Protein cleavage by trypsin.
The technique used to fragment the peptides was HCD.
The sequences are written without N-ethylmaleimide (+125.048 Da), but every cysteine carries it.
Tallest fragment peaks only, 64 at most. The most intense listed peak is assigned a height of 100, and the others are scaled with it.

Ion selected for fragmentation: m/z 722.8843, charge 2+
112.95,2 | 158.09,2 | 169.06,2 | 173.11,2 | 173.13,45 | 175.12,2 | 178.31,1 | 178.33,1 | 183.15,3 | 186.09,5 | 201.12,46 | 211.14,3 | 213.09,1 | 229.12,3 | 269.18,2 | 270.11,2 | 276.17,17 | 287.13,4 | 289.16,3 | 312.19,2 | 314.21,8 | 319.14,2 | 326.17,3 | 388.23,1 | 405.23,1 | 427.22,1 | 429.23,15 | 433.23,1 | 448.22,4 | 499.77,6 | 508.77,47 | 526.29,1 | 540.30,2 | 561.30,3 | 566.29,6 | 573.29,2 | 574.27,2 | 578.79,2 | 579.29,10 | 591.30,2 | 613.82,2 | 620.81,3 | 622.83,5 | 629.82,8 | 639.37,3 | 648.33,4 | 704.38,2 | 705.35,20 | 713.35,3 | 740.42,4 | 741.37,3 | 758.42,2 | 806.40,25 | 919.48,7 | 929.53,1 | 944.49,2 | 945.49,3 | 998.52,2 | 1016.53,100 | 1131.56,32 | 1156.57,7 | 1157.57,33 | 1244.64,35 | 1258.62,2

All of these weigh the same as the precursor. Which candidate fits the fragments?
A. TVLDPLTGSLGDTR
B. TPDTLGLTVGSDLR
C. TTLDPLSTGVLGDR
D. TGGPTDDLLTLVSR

Option A.

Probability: 99%
Labelled peaks:
* 158.09 = y1-NH3
* 173.13 = a2
* 175.12 = y1
* 183.15 = int PL-CO
* 201.12 = b2
* 211.14 = int PL
* 213.09 = int DP
* 229.12 = int LD
* 276.17 = y2
* 312.19 = int PLT
* 314.21 = b3
* 326.17 = int LDP
* 427.22 = int DPLT
* 429.23 = b4
* 448.22 = y4
* 499.77 = y10-H2O^2+
* 508.77 = y10^2+
* 526.29 = b5
* 561.30 = y5
* 566.29 = y11^2+
* 613.82 = y12-H2O^2+
* 622.83 = y12^2+
* 639.37 = b6
* 648.33 = y6
* 705.35 = y7
* 740.42 = b7
* 806.40 = y8
* 919.48 = y9
* 998.52 = y10-H2O
* 1016.53 = y10
* 1131.56 = y11
* 1244.64 = y12
Probably mixed in: NATPDWEQLVGGR [z=2] - b2 186.09, b3 287.13, y3 289.16, y4 388.23, y7 758.42, y8 944.49, y10 1156.57